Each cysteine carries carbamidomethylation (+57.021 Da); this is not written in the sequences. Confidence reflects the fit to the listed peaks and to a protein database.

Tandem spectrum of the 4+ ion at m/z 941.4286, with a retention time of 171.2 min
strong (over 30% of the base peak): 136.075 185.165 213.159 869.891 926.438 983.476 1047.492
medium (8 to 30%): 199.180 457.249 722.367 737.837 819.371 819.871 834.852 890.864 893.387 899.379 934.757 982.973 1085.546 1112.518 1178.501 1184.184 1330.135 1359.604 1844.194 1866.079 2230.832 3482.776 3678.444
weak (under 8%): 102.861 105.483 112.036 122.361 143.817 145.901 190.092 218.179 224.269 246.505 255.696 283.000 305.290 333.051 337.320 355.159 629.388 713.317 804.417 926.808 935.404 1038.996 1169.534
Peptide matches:
1. VLYNANKNDDYDNEEILTYEEMSLYHQPANR via the M+1 peak (prob. 85%)
PTMs: none
Monoisotopic mass: 3760.6951 Da
Cleavages seen: 11 of 30
Protein match: Protein PALS1 (PALS1, Q8N3R9)
Residues: 448-478
Order not shown by the fragments: V1-L2, Y3-D12, N13-E14, E20-M22, S23-Y25, H26-Q27, P28-R31
Annotation: 457.249 is y4, 722.367 is y6, 1085.546 is y9, 737.837 is y12^2, 819.371 is y13^2, 869.891 is y14^2, 926.438 is y15^2, 982.973 is y16^2, 1047.492 is y17^2, 213.159 is b2, 713.317 is b12^2, 834.852 is b14^2, 899.379 is b15^2, 1038.996 is y17-NH3^2, 890.864 is b15-NH3^2, 185.165 is a2, 136.075 is Imm-Y, 819.871 is y13^2 M+1, 983.476 is y16^2 M+1

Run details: Organism of origin: Homo sapiens. Sample details: material: cells; strain: 143B.TK- and its rho0 derivative (mixed); method: SILAC labelling, Q Exactive; silac mix: rho0 cells versus parental 143B.TK- cells; fraction: pH 4. Digest: trypsin. Fragmented using HCD.